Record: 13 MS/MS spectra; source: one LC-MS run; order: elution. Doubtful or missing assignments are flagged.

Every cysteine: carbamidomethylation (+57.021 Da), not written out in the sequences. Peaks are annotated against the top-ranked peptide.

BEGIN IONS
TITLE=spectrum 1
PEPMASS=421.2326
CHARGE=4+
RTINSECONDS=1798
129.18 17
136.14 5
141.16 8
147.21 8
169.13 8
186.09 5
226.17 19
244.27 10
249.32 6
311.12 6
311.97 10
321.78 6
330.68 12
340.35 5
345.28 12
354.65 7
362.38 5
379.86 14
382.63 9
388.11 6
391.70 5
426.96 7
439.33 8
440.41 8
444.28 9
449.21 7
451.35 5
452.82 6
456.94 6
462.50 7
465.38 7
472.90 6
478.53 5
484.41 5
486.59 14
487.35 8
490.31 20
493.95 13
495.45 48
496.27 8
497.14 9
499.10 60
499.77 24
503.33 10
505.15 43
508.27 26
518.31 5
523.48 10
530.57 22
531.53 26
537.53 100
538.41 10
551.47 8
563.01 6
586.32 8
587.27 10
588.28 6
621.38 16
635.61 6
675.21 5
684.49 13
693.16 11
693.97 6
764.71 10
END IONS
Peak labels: y1-H2O at 129.18, Y immonium at 136.14, a2 at 141.16, y1 at 147.21, b2 at 169.13, y2-H2O at 226.17, y2 at 244.27, y3 at 345.28, y6²⁺ at 379.86, y4-H2O at 490.31, y8²⁺ at 493.95, y13-H2O³⁺ at 499.10, y13³⁺ at 505.15, y4 at 508.27, y14³⁺ at 537.53, y10²⁺ at 586.32, b11²⁺ at 587.27, y5 at 621.38, y12²⁺ at 693.16
Matches:
1. APQNVGKIDHLYTPK isolated at M+1	99%
Calculated monoisotopic mass: 1679.8995 Da; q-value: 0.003

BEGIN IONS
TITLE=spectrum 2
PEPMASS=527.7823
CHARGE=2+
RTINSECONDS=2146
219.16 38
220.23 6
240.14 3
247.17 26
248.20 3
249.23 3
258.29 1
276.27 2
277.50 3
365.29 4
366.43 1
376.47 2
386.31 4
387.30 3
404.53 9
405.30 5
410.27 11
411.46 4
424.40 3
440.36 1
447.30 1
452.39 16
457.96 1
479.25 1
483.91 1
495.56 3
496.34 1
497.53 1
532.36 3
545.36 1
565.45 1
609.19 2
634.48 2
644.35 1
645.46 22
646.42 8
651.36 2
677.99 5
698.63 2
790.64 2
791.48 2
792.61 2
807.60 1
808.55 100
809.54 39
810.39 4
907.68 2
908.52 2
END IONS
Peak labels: a2 at 219.16, b2 at 247.17, y2 at 276.27, y3-H2O at 386.31, y6²⁺ or y3 at 404.53, b3 at 410.27, b3 iso1 at 411.46, y4 at 532.36, b5-NH3 at 634.48, y5 at 645.46, y5 iso1 at 646.42, b5 at 651.36, y6-H2O at 790.64, y6 at 808.55, y6 iso1 at 809.54
Matches:
1. FVYLQQEK	99%
Calculated monoisotopic mass: 1053.5495 Da; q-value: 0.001; Peptide ends: one end was not made by the enzyme

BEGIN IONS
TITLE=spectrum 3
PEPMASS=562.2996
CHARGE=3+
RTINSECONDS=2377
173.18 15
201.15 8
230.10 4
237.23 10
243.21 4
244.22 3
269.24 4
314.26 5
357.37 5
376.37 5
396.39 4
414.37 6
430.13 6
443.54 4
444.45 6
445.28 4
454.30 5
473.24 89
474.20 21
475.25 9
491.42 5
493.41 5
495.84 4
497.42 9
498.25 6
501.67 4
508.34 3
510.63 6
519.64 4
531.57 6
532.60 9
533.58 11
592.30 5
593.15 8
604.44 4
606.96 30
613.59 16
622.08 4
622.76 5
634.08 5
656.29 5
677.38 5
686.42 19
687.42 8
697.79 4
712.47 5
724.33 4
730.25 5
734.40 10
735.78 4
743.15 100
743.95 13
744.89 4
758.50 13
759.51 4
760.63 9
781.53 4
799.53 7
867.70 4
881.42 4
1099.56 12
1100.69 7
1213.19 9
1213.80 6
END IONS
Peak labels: a2 at 173.18, b2 at 201.15, y4²⁺ at 237.23, b3 at 314.26, y4 at 473.24, y4 iso1 at 474.20, y9²⁺ at 493.41, y14³⁺ at 533.58, b11²⁺ at 606.96, y11²⁺ at 622.08, y12²⁺ at 686.42, y13²⁺ at 743.15, y7 at 758.50, y7 iso1 at 759.51, b10 at 1099.56, b10 iso1 at 1100.69
Matches:
1. SLIEQEVKN[+0.9840]GIPSNR	98%
Calculated monoisotopic mass: 1683.8792 Da; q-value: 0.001

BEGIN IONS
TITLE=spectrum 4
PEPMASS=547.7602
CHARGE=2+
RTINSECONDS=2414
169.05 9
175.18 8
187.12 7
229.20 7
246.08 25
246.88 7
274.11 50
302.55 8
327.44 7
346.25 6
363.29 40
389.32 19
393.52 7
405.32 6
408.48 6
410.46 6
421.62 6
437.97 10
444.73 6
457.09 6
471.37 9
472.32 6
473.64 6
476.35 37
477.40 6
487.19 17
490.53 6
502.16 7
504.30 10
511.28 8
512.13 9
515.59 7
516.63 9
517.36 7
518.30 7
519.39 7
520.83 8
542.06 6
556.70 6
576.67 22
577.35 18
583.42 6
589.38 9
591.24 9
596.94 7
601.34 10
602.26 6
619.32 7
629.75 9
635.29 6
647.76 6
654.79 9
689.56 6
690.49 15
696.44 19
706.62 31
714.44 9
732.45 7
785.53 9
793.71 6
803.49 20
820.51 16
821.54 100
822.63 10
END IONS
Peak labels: y1 at 175.18, a2 at 246.08, b2 at 274.11, y3-NH3 at 346.25, y3 at 363.29, b3 at 389.32, y4 at 476.35, y4 iso1 at 477.40, y8²⁺ at 504.30, y5 at 577.35, b5-H2O at 601.34, b5 at 619.32, y6 at 706.62, b6-H2O at 714.44, b6 at 732.45, y7-H2O at 803.49, y7 at 821.54, y7 iso1 at 822.63
Matches:
1. SWN[+0.9840]ETLSTR	99%
Calculated monoisotopic mass: 1093.5040 Da; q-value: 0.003

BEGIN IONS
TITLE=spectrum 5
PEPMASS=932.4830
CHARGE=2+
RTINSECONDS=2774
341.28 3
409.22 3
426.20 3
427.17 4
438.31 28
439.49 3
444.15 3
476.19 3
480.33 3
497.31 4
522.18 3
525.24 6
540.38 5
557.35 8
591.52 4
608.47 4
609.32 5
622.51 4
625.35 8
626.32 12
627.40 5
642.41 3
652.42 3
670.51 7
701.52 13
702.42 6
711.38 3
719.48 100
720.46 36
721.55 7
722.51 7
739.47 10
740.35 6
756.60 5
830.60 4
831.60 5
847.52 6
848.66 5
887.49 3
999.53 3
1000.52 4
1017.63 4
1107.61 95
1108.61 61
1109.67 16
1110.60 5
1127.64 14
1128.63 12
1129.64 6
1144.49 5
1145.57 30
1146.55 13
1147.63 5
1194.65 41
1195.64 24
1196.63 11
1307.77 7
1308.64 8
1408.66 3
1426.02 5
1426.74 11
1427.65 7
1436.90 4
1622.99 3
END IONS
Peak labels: y3 at 341.28, y4 at 438.31, y4 iso1 at 439.49, y5 at 525.24, b5-NH3 at 540.38, b5 at 557.35, y6 at 622.51, a6 at 642.41, b6-H2O at 652.42, b6 at 670.51, y7-H2O at 701.52, y7 at 719.48, y7 iso1 at 720.46, b7-H2O at 739.47, y8 at 847.52, b9-H2O at 999.53, b9-NH3 at 1000.52, b9 at 1017.63, y10 at 1107.61, y10 iso1 at 1108.61, b10-H2O at 1127.64, b10-H2O iso1 at 1128.63, b10 at 1145.57, b10 iso1 at 1146.55, y11 at 1194.65, y11 iso1 at 1195.64, y12 at 1307.77, b13-H2O at 1408.66, b13 at 1426.74, b13 iso1 at 1427.65, y13 at 1436.90, y15 at 1622.99
Matches:
1. IQGQ[+0.9840]ELSPYQPPSPPPK	50%
2. IQ[+0.9840]GQELSPYQPPSPPPK	45%

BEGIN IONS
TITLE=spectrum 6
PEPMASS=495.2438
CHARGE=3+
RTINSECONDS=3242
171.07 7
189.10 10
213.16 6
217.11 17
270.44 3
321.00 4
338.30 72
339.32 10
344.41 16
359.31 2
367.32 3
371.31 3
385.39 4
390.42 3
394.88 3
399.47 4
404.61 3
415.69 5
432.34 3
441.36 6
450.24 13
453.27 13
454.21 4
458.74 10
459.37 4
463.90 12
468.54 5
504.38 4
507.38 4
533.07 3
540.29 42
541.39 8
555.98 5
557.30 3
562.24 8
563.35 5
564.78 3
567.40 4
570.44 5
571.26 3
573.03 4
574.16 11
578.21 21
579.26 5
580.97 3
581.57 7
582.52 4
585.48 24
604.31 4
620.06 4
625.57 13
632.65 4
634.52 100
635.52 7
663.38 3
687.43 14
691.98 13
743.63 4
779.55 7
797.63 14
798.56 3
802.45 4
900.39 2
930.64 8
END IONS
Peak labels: a2 at 189.10, b2 at 217.11, y2 at 338.30, y5²⁺ at 344.41, b7²⁺ at 399.47, y7²⁺ at 450.24, y3 at 453.27, y3 iso1 at 454.21, b8-H2O²⁺ at 463.90, y4 at 540.29, y4 iso1 at 541.39, b5-H2O at 567.40, b10²⁺ at 574.16, y9²⁺ at 578.21, b5 at 585.48, y10-H2O²⁺ at 625.57, y10²⁺ at 634.52, y5 at 687.43, y11²⁺ at 691.98, b7-H2O at 779.55, b7 at 797.63, b7 iso1 at 798.56, y6 at 802.45
Matches:
1. TDIRVPDFSDYR	99%
Calculated monoisotopic mass: 1482.7103 Da; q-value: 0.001; Peptide ends: one end was not made by the enzyme

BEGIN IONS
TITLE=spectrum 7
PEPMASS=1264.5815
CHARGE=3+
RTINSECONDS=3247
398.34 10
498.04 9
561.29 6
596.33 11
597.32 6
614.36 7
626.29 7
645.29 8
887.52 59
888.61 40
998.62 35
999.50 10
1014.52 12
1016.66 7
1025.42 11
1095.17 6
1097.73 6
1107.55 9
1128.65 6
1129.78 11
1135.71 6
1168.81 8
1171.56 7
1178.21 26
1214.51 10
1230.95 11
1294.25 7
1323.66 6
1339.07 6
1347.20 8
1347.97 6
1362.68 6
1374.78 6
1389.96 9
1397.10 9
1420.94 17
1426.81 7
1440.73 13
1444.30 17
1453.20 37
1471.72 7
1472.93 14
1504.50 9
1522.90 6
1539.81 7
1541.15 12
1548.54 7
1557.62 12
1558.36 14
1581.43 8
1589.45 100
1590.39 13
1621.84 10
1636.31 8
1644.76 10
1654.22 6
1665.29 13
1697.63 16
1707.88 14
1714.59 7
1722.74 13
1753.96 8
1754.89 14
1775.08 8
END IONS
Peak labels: b3 at 398.34, b5-H2O at 596.33, b5 at 614.36, y9 at 887.52, y9 iso1 at 888.61, b9 at 998.62, b9 iso1 at 999.50, y10 at 1016.66, y11 at 1129.78, y23²⁺ at 1347.20, b12 at 1374.78, b24-H2O²⁺ at 1444.30, b24²⁺ at 1453.20, y14 at 1472.93, y27²⁺ at 1541.15, y28²⁺ at 1589.45, y29²⁺ at 1654.22, b31²⁺ at 1775.08
Matches:
1. FHLSEPEASTQFM[+15.9949]TQYYQDSQKLQ[+0.9840]PGEGSSEPK	35%
2. FHLSEPEASTQFM[+15.9949]TQYYQDSQKLQPGEGSSEPK isolated at M+1	25%
3. FHLSEPEASTQFM[+15.9949]TQ[+0.9840]YYQDSQKLQPGEGSSEPK	10%
4. FHLSEPEASTQ[+0.9840]FM[+15.9949]TQYYQDSQKLQPGEGSSEPK	10%

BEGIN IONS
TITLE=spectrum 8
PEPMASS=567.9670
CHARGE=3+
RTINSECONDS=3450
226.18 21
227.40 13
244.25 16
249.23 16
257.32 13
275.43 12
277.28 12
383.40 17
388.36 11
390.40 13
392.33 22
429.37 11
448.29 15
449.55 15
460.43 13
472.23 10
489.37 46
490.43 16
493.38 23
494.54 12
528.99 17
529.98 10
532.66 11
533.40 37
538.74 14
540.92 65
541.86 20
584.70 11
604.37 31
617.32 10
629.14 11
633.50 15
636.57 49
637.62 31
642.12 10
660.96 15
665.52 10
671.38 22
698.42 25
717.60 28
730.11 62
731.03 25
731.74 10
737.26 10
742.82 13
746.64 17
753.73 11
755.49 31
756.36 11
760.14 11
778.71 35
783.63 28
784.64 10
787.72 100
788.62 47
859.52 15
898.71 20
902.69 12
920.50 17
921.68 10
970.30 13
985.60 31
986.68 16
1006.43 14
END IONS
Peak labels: b2-H2O at 226.18, b2 at 244.25, y2-H2O at 257.32, y2 at 275.43, y3 at 388.36, b4 at 448.29, b9²⁺ at 460.43, y4 at 489.37, y4 iso1 at 490.43, y8²⁺ at 493.38, b6 at 604.37, y5 at 636.57, b7 at 717.60, y13²⁺ at 730.11, b14²⁺ at 778.71, y6 at 783.63, y6 iso1 at 784.64, y14²⁺ at 787.72, y7 at 898.71, y8 at 985.60, y8 iso1 at 986.68
Matches:
1. KN[+0.9840]GM[+15.9949]VGLSDFFTLKK	95%
Calculated monoisotopic mass: 1700.8807 Da; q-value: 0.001

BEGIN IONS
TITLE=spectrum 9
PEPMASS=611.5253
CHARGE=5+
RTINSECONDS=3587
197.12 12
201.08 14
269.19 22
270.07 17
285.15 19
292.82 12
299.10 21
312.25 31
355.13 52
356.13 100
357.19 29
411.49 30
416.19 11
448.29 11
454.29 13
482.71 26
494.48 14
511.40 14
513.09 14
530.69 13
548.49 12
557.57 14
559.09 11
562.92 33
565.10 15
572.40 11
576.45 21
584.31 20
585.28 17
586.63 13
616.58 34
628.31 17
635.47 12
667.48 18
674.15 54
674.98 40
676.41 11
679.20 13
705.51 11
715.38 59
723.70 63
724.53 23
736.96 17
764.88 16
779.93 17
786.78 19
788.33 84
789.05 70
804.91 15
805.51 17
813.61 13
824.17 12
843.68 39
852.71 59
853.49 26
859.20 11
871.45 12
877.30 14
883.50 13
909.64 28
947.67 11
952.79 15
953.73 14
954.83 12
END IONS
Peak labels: b2 at 197.12, b3 at 312.25, y13²⁺ at 788.33, y14²⁺ at 852.71, b8 at 883.50, y8 at 947.67, y16²⁺ at 952.79
Matches:
1. PVDLGKWSGPLSLQEVDERPQHPLQ[+0.9840]VK	45%
2. PVDLGKWSGPLSLQEVDERPQ[+0.9840]HPLQVK	40%
3. PVDLGKWSGPLSLQ[+0.9840]EVDERPQHPLQVK	10%

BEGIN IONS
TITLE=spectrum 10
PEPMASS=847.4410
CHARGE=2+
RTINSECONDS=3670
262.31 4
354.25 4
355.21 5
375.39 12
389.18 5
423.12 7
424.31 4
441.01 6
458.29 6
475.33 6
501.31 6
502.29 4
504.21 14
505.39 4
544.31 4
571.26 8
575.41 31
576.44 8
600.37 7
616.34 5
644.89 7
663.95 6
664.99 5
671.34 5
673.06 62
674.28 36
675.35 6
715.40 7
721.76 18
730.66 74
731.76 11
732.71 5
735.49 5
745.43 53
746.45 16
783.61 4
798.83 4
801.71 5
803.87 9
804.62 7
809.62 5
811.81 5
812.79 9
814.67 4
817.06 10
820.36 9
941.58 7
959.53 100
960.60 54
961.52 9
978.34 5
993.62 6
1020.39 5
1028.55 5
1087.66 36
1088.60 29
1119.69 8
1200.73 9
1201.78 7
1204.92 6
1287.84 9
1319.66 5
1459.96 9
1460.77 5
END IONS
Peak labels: y2 at 262.31, y3 at 375.39, b4-H2O at 389.18, y4 at 504.21, y4 iso1 at 505.39, y5 at 575.41, y5 iso1 at 576.44, y13²⁺ at 673.06, y14²⁺ at 730.66, b7 at 735.49, y7 at 745.43, y7 iso1 at 746.45, y15²⁺ at 803.87, y9-H2O at 941.58, y9 at 959.53, y9 iso1 at 960.60, b10 at 1020.39, y10 at 1087.66, y10 iso1 at 1088.60, b11 at 1119.69, y11 at 1200.73, y11 iso1 at 1201.78, y12 at 1287.84, b13 at 1319.66, y14 at 1459.96, y14 iso1 at 1460.77
Matches:
1. SFN[+0.9840]GSLKDVAVAELSR	95%
Calculated monoisotopic mass: 1692.8683 Da; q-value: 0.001

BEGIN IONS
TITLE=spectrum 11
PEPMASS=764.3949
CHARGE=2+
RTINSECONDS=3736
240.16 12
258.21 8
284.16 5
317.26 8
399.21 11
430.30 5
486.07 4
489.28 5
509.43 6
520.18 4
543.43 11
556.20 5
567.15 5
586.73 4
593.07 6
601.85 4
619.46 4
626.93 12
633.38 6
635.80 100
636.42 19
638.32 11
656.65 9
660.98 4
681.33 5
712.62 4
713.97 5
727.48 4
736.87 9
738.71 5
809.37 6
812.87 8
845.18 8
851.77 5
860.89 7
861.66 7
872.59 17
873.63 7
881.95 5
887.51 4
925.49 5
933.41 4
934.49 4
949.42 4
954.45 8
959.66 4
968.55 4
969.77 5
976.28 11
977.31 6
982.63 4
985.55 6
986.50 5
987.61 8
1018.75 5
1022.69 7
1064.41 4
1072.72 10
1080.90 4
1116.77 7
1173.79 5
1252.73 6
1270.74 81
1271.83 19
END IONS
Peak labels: b2-H2O at 240.16, b2 at 258.21, y3 at 317.26, y4 at 430.30, y5 at 543.43, y12-H2O²⁺ at 626.93, y12²⁺ at 635.80, b6-H2O at 638.32, y6 at 656.65, y8 at 872.59, y8 iso1 at 873.63, b9-NH3 at 968.55, b9 at 985.55, b9 iso1 at 986.50, y9 at 987.61, y10 at 1116.77, y11 at 1173.79, y12-H2O at 1252.73, y12 at 1270.74, y12 iso1 at 1271.83
Matches:
1. QEPGEN[+0.9840]SEILLGLK	95%
Calculated monoisotopic mass: 1526.7828 Da; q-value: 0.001

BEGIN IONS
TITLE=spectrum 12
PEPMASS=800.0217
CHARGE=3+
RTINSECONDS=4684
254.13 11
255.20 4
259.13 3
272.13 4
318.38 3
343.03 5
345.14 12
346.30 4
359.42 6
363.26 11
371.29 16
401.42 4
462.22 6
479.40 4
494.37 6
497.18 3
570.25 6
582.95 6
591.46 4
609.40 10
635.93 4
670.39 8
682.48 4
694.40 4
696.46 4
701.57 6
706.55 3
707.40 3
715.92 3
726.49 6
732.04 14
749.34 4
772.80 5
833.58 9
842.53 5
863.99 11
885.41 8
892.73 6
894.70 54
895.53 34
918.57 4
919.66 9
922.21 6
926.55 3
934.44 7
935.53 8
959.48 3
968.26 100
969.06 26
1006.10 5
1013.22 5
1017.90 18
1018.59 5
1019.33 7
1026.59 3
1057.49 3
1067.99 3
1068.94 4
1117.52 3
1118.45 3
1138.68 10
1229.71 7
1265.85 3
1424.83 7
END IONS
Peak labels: b3-H2O at 345.14, b3 at 363.26, b4 at 462.22, b5 at 609.40, y5 at 670.39, b12²⁺ at 732.04, y6 at 833.58, b14²⁺ at 863.99, y14²⁺ at 894.70, y15²⁺ at 968.26, y16²⁺ at 1017.90, y9 at 1138.68
Matches:
1. DSCVFPFNYKGFTYFSCTR isolated at M+2	98%
Calculated monoisotopic mass: 2395.0402 Da

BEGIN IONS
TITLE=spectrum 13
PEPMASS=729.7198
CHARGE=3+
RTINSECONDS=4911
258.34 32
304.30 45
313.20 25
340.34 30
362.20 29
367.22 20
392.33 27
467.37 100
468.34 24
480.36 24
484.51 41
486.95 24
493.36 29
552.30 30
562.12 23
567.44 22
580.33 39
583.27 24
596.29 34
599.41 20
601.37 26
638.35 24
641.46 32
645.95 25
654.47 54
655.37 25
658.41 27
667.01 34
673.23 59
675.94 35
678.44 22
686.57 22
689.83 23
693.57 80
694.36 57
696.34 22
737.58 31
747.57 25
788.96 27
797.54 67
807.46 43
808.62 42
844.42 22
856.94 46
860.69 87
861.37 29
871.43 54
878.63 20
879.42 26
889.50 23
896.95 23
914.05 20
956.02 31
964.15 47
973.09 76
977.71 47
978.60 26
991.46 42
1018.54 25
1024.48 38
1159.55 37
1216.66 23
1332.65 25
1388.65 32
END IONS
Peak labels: y2 at 304.30, y3 or b4 at 467.37, y4 at 580.33, b11-H2O²⁺ at 645.95, y5 at 693.57, b13²⁺ at 747.57, y6 at 807.46, b7 at 844.42, y14²⁺ or b15²⁺ at 860.69, y7 at 878.63, y16²⁺ at 973.09, y8 at 977.71, y8 iso1 at 978.60, b8 at 991.46
Matches:
1. QIKPYTLM[+15.9949]SMVANLLYER isolated at M+1	60%
2. QIKPYTLMSM[+15.9949]VANLLYER isolated at M+1	35%

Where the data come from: The sample was sourced from Sus scrofa domesticus. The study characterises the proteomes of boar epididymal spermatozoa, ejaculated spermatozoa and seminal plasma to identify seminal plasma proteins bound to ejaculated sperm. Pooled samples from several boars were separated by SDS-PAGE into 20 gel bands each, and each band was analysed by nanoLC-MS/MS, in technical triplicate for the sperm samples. Sample details: strain: Pietrain; material: epididymal spermatozoa; health: mature fertile; fraction: gel band 14; extract: SDS extraction, SDS-PAGE in-gel tryptic digest. The digest was prepared with trypsin. Instrument = LTQ Orbitrap Velos; fragmentation = CID. MS2 resolution: low (0.5 m/z tolerance).